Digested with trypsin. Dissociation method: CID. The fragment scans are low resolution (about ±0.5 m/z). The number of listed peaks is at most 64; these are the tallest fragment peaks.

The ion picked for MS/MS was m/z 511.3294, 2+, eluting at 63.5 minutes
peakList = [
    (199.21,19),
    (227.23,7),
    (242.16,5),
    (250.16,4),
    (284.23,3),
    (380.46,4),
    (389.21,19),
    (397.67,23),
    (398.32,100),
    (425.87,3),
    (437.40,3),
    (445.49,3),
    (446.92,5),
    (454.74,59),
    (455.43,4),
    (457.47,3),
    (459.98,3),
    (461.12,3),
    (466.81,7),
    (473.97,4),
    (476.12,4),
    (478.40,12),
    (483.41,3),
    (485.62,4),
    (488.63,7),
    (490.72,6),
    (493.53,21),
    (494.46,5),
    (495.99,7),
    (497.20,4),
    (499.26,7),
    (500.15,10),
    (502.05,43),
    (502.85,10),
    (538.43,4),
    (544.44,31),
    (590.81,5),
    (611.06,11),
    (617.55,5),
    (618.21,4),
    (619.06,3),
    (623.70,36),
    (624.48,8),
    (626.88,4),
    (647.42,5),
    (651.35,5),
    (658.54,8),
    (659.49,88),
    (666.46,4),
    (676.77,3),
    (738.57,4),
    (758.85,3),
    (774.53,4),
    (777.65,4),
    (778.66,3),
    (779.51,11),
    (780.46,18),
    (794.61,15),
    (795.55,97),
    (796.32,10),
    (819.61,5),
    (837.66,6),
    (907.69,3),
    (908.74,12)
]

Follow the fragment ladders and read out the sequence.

Precursor m/z 511.3294 at 2+ works out to 1020.644 Da neutral mass.

y series, C-terminal end first, starting from the mass of water plus a proton (19.018):
y2 284.23: +265.21 = possibly H + K/Q
y4 544.44: +260.21 = possibly E + M, or F + L/I, or L/I + M(+15.99), or P + Y
y5 659.49: +115.05 = D
y(n) 795.55: +136.06 = an open gap
y(n) 908.74: +113.19 = L/I
Delta mass, final y ion to intact peptide (MH+): 112.91 = L/I

b series, N-terminal end first, starting from the mass of a proton (1.007):
b2 227.23: +226.22 = possibly E + P, or L/I + L/I
b4 478.40: +251.17 = possibly H + N
b6 738.57: +260.17 = possibly E + M, or F + L/I, or L/I + M(+15.99), or P + Y
b7 837.66: +99.09 = V
(MH+ - H2O) less the final b ion: 165.98 = an open gap

So far the sequence reads LL<136.06>D<260.17>V<165.98>, with masses in place of the unread parts. Each L may be isoleucine.

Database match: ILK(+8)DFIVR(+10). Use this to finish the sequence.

- K(+8): calculated 136.109, observed 136.06
- FI: calculated 260.152, observed 260.17
- R(+10): calculated 166.109, observed 165.98
The whole peptide comes to 1020.645 Da, against 1020.644 measured.

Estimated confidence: confident
Fragment ions: 284.23 = y2; 544.44 = y4; 659.49 = y5; 795.55 = y6; 398.32 = y6^2; 908.74 = y7; 454.74 = y7^2; 227.23 = b2; 478.40 = b4; 738.57 = b6; 837.66 = b7; 777.65 = y6-H2O; 819.61 = b7-H2O; 199.21 = a2; 502.05 = p-H2O^2